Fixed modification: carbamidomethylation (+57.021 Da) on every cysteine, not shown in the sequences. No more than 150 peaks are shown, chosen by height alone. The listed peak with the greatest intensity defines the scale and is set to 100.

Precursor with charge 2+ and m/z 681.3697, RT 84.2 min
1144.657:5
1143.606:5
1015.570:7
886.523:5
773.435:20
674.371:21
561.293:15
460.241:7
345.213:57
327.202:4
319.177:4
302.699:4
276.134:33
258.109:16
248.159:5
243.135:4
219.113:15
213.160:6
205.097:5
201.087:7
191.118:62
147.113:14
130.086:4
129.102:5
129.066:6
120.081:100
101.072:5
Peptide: AFGAELVLTDPTK
ID confidence: secure, 99%
Elemental formula: C62H100N14O20
Theoretical neutral mass: 1360.7238 Da
Explained intensity: 97%
Bonds covered: 11 of 12
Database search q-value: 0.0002
Observed mass: 1360.725 Da
Residues the ladder does not order: A1-F2
Labelled peaks:
- 101.07: internal GA-CO
- 120.08: immonium F
- 129.07: internal GA
- 129.10: y1-H2O
- 130.09: y1-NH3
- 147.11: y1
- 191.12: a2
- 201.09: internal AE
- 205.10: internal FG
- 213.16: internal LV
- 219.11: b2
- 243.14: internal EL
- 248.16: y2
- 258.11: internal GAE
- 276.13: b3
- 327.20: y3-H2O
- 345.21: y3
- 460.24: y4
- 561.29: y5
- 674.37: y6
- 773.44: y7
- 886.52: y8
- 1015.57: y9
- 1143.61: y11

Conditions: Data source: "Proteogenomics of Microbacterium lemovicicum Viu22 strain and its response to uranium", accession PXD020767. Organism: Microbacterium sp. LEw-1055. Recorded for this sample: strain: Viu22. Enzyme used for proteolysis: trypsin. Tandem mass spectra were obtained on Q Exactive HF.